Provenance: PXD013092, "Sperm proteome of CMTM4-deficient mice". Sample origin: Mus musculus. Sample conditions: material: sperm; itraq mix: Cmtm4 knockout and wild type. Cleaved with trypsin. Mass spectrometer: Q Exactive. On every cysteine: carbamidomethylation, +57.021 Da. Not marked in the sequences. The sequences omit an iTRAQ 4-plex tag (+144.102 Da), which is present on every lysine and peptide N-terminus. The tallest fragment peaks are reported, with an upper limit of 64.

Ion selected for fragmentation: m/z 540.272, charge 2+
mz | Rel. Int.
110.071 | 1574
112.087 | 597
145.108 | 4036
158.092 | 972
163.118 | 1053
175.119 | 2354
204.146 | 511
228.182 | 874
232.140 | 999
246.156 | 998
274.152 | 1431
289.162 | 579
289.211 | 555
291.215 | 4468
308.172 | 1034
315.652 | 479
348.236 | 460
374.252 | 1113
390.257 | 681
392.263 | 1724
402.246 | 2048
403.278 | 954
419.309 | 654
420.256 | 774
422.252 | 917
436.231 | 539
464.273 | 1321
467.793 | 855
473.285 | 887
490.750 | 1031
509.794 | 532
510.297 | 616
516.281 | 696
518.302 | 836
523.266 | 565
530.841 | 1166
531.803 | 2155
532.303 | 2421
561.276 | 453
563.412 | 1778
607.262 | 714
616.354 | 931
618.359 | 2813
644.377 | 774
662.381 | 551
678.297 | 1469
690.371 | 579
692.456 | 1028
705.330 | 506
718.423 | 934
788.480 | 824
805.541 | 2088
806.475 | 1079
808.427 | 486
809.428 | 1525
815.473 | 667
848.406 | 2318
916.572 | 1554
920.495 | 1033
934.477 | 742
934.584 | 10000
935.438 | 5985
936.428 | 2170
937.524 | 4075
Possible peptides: {"SGLACQSGR": "99%"}
Modifications: only the fixed ones
Formula: C39[13C]3H74N15[15N]O15S
Intensity explained: 20%
Protein match: CUB domain-containing protein 1 (Cdcp1, Q5U462)
Taxon: Mus musculus
Precursor neutral mass: 1078.529 Da
Interpreted peaks: 175.119 -> y(1), 607.262 -> y(5), 678.297 -> y(6), 232.140 -> b(1), 289.162 -> b(2), 402.246 -> b(3), 473.285 -> b(4), 848.406 -> b(7), 158.092 -> y(1)-NH3, 204.146 -> a(1), 374.252 -> a(3), 112.087 -> imm. R-NH3, 145.108 -> cleaved tag